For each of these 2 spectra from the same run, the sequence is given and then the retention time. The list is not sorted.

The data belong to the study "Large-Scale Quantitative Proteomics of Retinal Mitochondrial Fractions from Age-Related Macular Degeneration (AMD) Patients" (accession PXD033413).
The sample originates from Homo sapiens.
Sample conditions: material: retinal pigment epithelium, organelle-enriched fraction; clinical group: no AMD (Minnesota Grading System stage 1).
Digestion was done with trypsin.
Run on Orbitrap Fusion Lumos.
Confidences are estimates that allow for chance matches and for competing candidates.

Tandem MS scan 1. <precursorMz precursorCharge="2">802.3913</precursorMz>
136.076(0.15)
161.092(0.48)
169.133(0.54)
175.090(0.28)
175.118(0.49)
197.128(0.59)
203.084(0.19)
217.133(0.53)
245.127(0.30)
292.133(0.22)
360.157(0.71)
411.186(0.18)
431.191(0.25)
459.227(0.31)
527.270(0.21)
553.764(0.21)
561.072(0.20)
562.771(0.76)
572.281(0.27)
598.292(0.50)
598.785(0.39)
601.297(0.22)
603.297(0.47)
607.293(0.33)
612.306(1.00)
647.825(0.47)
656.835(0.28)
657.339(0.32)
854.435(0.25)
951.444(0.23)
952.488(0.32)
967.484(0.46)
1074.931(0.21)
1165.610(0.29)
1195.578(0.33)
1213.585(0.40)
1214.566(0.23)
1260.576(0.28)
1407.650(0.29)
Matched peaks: {"161.09": "y2 +AA", "292.13": "y3 +M", "1260.58": "y13", "1407.65": "y14 +F", "197.13": "b2 +VP", "459.23": "b4 +FD", "601.30": "b6 +AA", "952.49": "b9 +TLH", "527.27": "b10^2+ +T", "656.84": "b13^2+ +STA", "612.31": "b12-H2O^2+", "647.83": "b13-H2O^2+", "169.13": "a2", "360.16": "int. PFD", "431.19": "int. PFDA", "657.34": "b13^2+ isotope"}
Interpretation: VPFDAATLHTSTAMAA
Est. probability: 99%
Close rivals: none close
Retention time: 77.5 min

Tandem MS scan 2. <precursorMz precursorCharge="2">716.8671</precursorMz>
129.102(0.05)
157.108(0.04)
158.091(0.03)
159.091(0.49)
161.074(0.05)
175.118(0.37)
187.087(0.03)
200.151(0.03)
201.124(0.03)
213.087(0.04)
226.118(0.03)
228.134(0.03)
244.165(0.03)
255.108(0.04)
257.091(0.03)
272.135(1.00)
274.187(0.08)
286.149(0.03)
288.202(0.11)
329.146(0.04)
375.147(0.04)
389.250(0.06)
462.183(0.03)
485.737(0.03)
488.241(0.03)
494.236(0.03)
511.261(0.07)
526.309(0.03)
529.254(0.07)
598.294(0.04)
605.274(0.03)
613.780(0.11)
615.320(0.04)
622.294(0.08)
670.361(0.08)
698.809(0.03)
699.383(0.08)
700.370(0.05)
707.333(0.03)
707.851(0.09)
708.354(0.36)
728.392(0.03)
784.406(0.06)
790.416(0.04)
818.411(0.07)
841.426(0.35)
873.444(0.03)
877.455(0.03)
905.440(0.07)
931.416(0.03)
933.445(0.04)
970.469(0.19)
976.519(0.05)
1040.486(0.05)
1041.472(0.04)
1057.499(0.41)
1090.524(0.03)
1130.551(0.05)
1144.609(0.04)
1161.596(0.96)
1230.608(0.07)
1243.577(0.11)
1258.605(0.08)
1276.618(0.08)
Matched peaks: {"175.12": "y1 +R", "615.32": "y5", "728.39": "y6 +I", "976.52": "y8 +TF", "1161.60": "y10 +AN", "1276.62": "y11 +N[+0.9840]", "272.14": "b2 +RN[+0.9840]", "818.41": "b7", "905.44": "b8 +S", "1130.55": "b10 +PQ", "1258.61": "b11 +Q", "157.11": "y1-H2O", "158.09": "y1-NH3", "286.15": "y2-NH3", "511.26": "y4-NH3", "598.29": "y5-NH3", "255.11": "b2-NH3", "790.42": "a7", "1230.61": "a11", "707.85": "parent-H2O^2+", "708.35": "parent-NH3^2+", "201.12": "int. IS", "226.12": "int. PQ"}
Interpretation: RN[+0.9840]ANTFISPQQR
Est. probability: 99%
Close rivals: none close
Retention time: 30.8 min